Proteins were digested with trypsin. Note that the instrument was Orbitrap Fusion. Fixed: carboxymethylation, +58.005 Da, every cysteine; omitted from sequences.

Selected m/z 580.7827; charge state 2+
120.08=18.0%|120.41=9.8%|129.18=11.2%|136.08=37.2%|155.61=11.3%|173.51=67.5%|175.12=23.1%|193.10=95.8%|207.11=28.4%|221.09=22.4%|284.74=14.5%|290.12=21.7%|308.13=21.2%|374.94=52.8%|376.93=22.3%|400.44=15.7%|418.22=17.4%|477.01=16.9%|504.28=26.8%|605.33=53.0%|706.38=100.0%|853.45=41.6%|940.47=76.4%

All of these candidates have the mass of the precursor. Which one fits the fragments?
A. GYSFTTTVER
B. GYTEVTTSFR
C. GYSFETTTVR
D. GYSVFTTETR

Answer A: GYSFTTTVER. b and y ions matched in the spectrum: 8 for A, 3 for B, 6 for C and 5 for D.

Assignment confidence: confident, 99%
Marked peaks: 120.08 [imm(F)], 136.08 [imm(Y)], 175.12 [y1], 193.10 [a2], 221.09 [b2], 290.12 [b3-H2O], 308.13 [b3], 418.22 [y7-H2O(2+)], 504.28 [y4], 605.33 [y5], 706.38 [y6], 853.45 [y7], 940.47 [y8]